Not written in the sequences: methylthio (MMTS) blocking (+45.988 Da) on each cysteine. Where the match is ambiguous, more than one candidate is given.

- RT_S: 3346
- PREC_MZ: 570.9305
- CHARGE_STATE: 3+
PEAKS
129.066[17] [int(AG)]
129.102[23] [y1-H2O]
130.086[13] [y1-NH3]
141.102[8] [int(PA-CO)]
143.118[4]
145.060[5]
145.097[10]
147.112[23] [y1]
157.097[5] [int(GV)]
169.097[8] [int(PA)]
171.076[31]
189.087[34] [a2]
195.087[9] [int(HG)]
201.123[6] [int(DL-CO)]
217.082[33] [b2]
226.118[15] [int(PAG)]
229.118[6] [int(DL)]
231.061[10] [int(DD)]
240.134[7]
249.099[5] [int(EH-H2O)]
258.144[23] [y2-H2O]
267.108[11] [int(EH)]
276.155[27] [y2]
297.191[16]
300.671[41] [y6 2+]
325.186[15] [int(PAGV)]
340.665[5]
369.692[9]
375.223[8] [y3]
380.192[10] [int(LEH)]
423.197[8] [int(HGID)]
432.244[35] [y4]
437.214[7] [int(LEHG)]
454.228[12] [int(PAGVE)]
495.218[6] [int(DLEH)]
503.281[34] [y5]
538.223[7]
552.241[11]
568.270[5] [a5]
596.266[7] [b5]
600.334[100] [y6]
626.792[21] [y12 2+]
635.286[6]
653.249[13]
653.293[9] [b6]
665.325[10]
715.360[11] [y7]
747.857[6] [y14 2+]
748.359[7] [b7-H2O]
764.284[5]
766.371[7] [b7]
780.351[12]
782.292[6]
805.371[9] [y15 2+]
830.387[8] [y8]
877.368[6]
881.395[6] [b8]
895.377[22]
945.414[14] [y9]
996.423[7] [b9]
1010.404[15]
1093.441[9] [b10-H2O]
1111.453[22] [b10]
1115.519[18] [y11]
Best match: TDLEHGIDDDPAGVEK - 99%
Elemental formula: C71H111N19O30
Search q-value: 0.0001
Protein match: Calcium-transporting ATPase (AXG93_4492s1310, A0A176W5D5)
Protein positions: 152-167
Species: Marchantia polymorpha
Order not shown by the fragments: L3-E4

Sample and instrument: The sample was obtained from Marchantia polymorpha. Digestion: trypsin. Fragmentation was carried out by HCD, with Orbitrap Exploris 480 as the instrument.